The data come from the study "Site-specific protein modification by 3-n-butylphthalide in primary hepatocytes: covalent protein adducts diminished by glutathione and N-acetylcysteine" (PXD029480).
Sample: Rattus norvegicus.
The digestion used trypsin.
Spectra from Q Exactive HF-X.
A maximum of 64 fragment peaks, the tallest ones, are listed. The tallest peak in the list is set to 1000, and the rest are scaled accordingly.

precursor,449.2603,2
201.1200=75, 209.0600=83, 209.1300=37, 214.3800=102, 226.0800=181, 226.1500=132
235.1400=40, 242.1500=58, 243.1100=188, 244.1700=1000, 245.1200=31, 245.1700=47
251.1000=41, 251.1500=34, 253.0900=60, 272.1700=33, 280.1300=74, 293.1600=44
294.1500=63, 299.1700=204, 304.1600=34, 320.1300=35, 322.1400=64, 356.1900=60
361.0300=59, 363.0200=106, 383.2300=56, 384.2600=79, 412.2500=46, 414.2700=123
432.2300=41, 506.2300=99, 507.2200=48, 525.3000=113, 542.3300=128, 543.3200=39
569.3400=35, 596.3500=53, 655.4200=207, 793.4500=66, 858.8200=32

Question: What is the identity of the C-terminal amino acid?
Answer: K, that is, lysine.

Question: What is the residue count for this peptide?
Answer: 8 residues in total.

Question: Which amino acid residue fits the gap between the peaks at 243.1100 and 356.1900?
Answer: Between the peaks lies a gap of 113.0800, matching leucine or isoleucine (L/I), for which the residue mass is 113.0841.

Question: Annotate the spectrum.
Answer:
244.17 → y2 +PK
414.27 → y4 +GI
542.33 → y5 +Q
655.42 → y6 +L
243.11 → b2 +NQ
356.19 → b3 +L
525.30 → y5-17
226.08 → b2-17
242.15 → int QL
299.17 → int LQG

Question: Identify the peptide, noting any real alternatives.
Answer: NQLQGIPK
Estimated confidence: probable, 95%
Also possible: nothing close